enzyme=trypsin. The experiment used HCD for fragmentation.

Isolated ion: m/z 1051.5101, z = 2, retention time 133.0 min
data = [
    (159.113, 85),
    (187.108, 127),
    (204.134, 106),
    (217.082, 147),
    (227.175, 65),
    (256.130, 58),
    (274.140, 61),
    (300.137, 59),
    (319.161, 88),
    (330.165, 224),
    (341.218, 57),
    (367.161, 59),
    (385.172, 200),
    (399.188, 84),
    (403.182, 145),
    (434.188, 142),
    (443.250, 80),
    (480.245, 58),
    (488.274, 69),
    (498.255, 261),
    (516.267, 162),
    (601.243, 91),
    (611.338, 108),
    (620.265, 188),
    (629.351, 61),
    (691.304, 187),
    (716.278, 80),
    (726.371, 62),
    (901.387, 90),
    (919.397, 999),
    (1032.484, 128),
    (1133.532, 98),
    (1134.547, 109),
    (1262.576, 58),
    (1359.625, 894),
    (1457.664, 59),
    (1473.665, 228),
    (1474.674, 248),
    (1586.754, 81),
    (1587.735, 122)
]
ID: SVSELLNPETLPMAWDN[Deamidated]GK, firm, 99%
Modifications: deamidation on N17; Theoretical neutral mass: 2101.0038 Da; Precursor error: +0.9 ppm; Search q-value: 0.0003; Species: Bdellovibrio bacteriovorus; Precursor neutral mass: 2101.006 Da; Order not shown by the fragments: S1-V2, P12-M13, G18-K19
Assigned peaks: 159.113 -> a2, 187.108 -> b2, 204.134 -> y2, 217.082 -> internal SE, 227.175 -> internal LL, 256.130 -> b3-18, 274.140 -> b3, 300.137 -> internal PMA, 319.161 -> y3, 330.165 -> internal SEL, 341.218 -> internal LLN, 385.172 -> b4-18, 403.182 -> b4, 434.188 -> y4, 443.250 -> internal SELL, 488.274 -> a5, 498.255 -> b5-18, 516.267 -> b5, 601.243 -> internal PMAWD, 611.338 -> b6-18, 620.265 -> y5, 629.351 -> b6, 691.304 -> y6, 726.371 -> b7-17, 901.387 -> y8-18, 919.397 -> y8, 1032.484 -> y9, 1133.532 -> y10, 1262.576 -> y11, 1359.625 -> y12, 1473.665 -> y13, 1474.674 -> y13 13C, 1586.754 -> y14